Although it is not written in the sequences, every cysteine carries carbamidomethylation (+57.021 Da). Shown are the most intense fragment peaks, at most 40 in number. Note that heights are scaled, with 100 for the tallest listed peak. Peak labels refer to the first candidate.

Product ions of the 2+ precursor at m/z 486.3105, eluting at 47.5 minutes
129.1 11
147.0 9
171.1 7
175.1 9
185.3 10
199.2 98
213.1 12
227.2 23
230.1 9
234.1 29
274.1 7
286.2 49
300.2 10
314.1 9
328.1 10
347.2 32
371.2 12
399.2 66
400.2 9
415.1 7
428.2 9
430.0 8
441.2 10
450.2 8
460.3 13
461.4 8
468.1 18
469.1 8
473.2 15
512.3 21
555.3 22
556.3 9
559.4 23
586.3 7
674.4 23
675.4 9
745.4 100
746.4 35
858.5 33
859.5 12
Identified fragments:
m/z 129.1: y1-H2O
m/z 147.0: y1
m/z 199.2: a2
m/z 227.2: b2
m/z 234.1: y2
m/z 347.2: y3
m/z 430.0: y8(2+)
m/z 460.3: y4
m/z 512.3: b5
m/z 559.4: y5
m/z 674.4: y6
m/z 675.4: y6+i
m/z 745.4: y7
m/z 746.4: y7+i
m/z 858.5: y8
m/z 859.5: y8+i
Best candidate: LLADVLISK
Confidence: secure
Chemical formula: C45H82N10O13
Calculated monoisotopic mass: 970.6063 Da
Share of listed intensity explained: 58%
Bond coverage: 8 of 8
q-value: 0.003

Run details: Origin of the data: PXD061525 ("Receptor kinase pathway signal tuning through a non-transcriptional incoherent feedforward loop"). The sample was obtained from Arabidopsis thaliana. Digestion enzyme: trypsin. These spectra were measured on Orbitrap Fusion. The fragment scans are low resolution (about ±0.5 m/z).